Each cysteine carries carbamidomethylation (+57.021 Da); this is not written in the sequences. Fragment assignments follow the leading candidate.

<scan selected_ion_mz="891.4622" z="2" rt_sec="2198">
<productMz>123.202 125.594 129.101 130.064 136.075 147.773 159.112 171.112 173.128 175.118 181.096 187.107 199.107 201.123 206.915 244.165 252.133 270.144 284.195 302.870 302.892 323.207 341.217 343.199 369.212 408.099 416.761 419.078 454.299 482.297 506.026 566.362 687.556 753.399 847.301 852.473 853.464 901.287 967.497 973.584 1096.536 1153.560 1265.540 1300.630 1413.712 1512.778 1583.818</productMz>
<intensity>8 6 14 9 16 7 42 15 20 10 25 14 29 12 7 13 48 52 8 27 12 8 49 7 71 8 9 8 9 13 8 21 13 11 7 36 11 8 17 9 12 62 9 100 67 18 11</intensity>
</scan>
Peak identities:
mz,ion
175.118,y1 +R
753.399,y7
852.473,y8 +V
967.497,y9 +D
1096.536,y10 +E
1153.560,y11 +G
1300.630,y12 +F
1413.712,y13 +I
1512.778,y14 +V
1583.818,y15 +A
199.107,b2 +PT
270.144,b3 +A
369.212,b4 +V
482.297,b5 +I
181.096,b2-H2O
252.133,b3-H2O
171.112,a2
341.217,a4
454.299,a5
284.195,internal-AVI
Call: PTAVIFGEDVAFGGVFR
Probability correct: 99%
Mods: none; Formula: C84H124N20O23; Monoisotopic mass: 1780.9148 Da; Precursor mass error: -2.8 ppm; Explained intensity: 67%; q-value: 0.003; Organism: Mus musculus; Precursor neutral mass: 1780.910 Da; Order not fixed by the main ion series: P1-T2, A11-F16

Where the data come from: The biological material was derived from Mus musculus. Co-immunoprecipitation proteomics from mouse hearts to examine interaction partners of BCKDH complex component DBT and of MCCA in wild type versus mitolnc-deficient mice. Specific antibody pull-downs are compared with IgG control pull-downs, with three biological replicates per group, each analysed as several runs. Sample conditions: genotype: wild type; treatment: anti-DBT antibody pull-down. Enzyme: trypsin. MS instrument: Q Exactive | fragmentation: HCD.